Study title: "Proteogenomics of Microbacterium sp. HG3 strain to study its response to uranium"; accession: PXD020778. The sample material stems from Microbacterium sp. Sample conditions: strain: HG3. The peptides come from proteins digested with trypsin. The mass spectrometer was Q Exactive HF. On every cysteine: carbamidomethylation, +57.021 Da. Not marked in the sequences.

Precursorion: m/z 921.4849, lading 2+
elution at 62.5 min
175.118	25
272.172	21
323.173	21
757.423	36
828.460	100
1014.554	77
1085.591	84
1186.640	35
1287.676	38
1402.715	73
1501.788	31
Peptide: GPSVVDTTASVAPSDLVAR
Est. probability: 0.99
Mods: none | Theoretical neutral mass: 1840.9531 Da | Precursor error: +1.2 ppm | Intensity explained: 96% | Neutral mass: 1840.955 Da
Fragment ions:
828.460 → y8
1085.591 → y11
1014.554 → y10
1402.715 → y14
1287.676 → y13
757.423 → y7
1186.640 → y12
1501.788 → y15
175.118 → y1
323.173 → b4-H2O